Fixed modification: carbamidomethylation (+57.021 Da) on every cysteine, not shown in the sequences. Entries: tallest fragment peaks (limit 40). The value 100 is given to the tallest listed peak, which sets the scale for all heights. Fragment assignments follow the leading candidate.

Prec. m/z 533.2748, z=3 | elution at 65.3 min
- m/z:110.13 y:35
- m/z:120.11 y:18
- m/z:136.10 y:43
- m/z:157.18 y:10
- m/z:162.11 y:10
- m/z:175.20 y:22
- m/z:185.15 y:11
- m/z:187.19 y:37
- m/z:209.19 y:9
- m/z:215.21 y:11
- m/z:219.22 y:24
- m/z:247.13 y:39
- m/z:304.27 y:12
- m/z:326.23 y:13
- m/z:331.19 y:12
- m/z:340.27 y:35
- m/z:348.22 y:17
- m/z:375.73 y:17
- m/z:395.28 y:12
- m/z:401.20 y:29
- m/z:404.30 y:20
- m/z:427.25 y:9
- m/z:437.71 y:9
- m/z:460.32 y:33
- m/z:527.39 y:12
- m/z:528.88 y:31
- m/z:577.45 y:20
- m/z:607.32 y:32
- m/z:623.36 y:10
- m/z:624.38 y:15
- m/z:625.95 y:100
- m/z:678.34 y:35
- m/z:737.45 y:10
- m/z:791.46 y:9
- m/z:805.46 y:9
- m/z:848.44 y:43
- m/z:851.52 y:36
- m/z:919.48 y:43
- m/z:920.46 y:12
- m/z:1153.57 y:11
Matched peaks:
175.20: y1
607.32: y5
304.27: y5²⁺
678.34: y6
791.46: y7
848.44: y8
919.48: y9
528.88: y10²⁺
1153.57: y11
577.45: y11²⁺
625.95: y12²⁺
247.13: b2
348.22: b3
340.27: b6²⁺
375.73: b7²⁺
404.30: b8²⁺
157.18: y1-H2O
427.25: b4-H2O
395.28: b8-H2O²⁺
162.11: a1
460.32: y4 or y9²⁺
527.39: p-H2O³⁺
110.13: imm H
120.11: imm F
136.10: imm Y
Peptide: (+26)-YGTPPHAGLAFGLDR, 0.80
Measured neutral mass: 1596.803 Da

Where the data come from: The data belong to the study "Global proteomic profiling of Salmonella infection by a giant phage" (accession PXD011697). Conditions of this sample: organism: Salmonella enterica serovar Typhimurium; material: cells; medium: M9CA medium with glucose. Enzyme: trypsin. Mass spectrometer used: Orbitrap Fusion Lumos. MS2 resolution: low (0.5 m/z tolerance).